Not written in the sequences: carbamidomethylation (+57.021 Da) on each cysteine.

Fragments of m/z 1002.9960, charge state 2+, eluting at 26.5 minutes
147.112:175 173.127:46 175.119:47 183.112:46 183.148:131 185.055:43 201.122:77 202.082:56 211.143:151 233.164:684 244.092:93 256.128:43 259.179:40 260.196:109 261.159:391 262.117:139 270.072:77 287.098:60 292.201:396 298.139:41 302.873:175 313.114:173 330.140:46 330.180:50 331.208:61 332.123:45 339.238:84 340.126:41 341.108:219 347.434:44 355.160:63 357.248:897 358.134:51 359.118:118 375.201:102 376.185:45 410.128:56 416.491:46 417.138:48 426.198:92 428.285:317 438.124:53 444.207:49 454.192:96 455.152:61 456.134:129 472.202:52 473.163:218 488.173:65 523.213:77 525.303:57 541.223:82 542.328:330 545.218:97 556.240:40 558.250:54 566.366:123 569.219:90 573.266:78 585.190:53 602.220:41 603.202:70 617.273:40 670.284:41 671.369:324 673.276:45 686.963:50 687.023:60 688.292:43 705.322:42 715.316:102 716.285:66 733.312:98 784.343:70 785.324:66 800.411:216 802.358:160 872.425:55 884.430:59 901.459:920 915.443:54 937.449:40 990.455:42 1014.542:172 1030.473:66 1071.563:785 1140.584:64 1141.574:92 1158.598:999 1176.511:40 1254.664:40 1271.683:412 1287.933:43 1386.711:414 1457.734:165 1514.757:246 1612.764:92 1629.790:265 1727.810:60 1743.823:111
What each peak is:
| m/z | ion |
|---|---|
| 147.112 | y1 |
| 260.196 | y2 |
| 357.248 | y3 |
| 428.285 | y4 |
| 542.328 | y5 |
| 671.369 | y6 |
| 800.411 | y7 |
| 901.459 | y8 |
| 1014.542 | y9 |
| 1071.563 | y10 |
| 1158.598 | y11 |
| 1271.683 | y12 |
| 1386.711 | y13 |
| 1457.734 | y14 |
| 1514.757 | y15 |
| 1629.790 | y16 |
| 1743.823 | y17 |
| 872.425 | y17++ |
| 261.159 | b2 |
| 375.201 | b3 |
| 733.312 | b7 |
| 990.455 | b10 |
| 339.238 | y3-H2O |
| 525.303 | y5-NH3 |
| 884.430 | y8-NH3 |
| 1140.584 | y11-H2O |
| 1141.574 | y11-NH3 |
| 1254.664 | y12-NH3 |
| 1612.764 | y16-NH3 |
| 937.449 | y18-NH3++ |
| 716.285 | b7-NH3 |
| 233.164 | a2 |
| 705.322 | a7 |
| 173.127 | internal LS-CO |
| 183.112 | internal LS-H2O |
| 183.148 | internal PL-CO |
| 201.122 | internal LS |
| 211.143 | internal PL |
| 244.092 | internal EN |
| 262.117 | internal FN |
| 287.098 | internal NN[+0.9840]G |
| 358.134 | internal NN[+0.9840]GA |
| 359.118 | internal N[+0.9840]GAD |
Suggested sequence: IFNN[+0.9840]GADLSGITEENAPLK via the M+1 peak
ID confidence: probable, 90%
Modifications: deamidation on N4; Elemental formula: C87H138N22O32; Matched intensity: 69%; Bond coverage: 17 of 18; Measured neutral mass: 2003.977 Da (M+1 peak); Order not fixed by the main ion series: I1-F2

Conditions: Sample organism: Mus musculus. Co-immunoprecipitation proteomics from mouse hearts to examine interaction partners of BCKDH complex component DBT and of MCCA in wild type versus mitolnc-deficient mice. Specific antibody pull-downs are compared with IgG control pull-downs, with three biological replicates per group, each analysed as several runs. Conditions of this sample: genotype: wild type; treatment: anti-DBT antibody pull-down. The protease here was trypsin. Fragmentation by HCD; spectra measured on Q Exactive.